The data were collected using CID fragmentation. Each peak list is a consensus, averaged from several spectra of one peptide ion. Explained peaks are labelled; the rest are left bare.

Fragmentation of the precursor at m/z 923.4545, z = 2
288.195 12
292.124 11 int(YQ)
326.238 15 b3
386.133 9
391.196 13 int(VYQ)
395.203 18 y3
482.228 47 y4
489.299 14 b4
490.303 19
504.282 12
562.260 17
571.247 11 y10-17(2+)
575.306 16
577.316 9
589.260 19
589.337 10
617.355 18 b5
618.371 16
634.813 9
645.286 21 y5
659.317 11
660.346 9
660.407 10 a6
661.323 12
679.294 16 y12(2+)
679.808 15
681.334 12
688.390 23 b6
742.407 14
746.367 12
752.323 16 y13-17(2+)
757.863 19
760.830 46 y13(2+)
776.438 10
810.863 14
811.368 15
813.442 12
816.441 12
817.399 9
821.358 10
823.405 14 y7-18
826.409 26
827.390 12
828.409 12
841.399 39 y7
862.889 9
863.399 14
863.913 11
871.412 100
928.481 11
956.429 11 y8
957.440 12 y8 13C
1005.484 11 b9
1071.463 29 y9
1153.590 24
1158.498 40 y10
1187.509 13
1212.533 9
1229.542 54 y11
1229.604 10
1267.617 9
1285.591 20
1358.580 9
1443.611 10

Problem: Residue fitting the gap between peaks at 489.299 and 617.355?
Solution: The peaks are 128.056 apart, matching glutamine (Q) with residue mass 128.059.

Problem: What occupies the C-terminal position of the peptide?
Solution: R = arginine.

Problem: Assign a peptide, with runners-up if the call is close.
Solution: ILVYQASDDPVYSGYR
Estimated confidence: 99%